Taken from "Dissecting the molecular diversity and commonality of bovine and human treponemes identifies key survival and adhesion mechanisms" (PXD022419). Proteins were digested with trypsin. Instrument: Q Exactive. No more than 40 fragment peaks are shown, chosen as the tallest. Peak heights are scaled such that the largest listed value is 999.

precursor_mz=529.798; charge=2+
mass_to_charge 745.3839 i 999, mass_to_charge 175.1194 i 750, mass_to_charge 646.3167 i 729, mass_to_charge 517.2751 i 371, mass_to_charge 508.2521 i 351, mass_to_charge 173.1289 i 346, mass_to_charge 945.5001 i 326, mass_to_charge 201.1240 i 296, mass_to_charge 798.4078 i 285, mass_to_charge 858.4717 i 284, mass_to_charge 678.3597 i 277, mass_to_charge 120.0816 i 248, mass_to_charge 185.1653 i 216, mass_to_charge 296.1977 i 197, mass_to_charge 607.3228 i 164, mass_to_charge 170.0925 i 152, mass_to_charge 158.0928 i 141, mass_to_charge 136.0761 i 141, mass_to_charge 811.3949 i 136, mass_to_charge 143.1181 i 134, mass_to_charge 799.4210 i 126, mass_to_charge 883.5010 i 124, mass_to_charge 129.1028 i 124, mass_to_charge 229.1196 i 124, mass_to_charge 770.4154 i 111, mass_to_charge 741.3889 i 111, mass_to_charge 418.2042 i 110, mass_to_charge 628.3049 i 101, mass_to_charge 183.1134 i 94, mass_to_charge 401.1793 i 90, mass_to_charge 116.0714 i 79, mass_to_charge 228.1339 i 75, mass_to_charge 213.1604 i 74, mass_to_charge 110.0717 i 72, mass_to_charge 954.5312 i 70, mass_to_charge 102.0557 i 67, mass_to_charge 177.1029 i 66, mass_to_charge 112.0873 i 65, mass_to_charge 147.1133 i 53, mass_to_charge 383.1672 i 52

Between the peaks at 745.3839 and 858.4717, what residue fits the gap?
For a gap of 113.0878, the match is leucine or isoleucine (L/I), with residue mass 113.0841.

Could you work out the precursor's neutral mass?
1057.581 Da, which is the difference m/z − 1.00728 multiplied by 2.

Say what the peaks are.
102.0557 (imm(E)), 112.0873 (imm(R-NH3)), 158.0928 (y1-NH3), 173.1289 (a2), 175.1194 (y1), 183.1134 (b2-H2O), 201.1240 (b2), 228.1339 (int. VQ), 229.1196 (int. VE), 296.1977 (b3-H2O), 401.1793 (y3-NH3), 418.2042 (y3), 517.2751 (y4), 628.3049 (y5-H2O), 646.3167 (y5), 745.3839 (y6), 858.4717 (y7), 945.5001 (y8)

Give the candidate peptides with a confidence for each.
* LSIVEVQDR, 99%
Probable second peptide in the scan: VIRNEEGIAVGFER, 3+, precursor 530.29. Ions: 213.1604 (b2), 508.2521 (y4), 607.3228 (y5), 678.3597 (y6), 741.3889 (b6), 798.4078 (b7)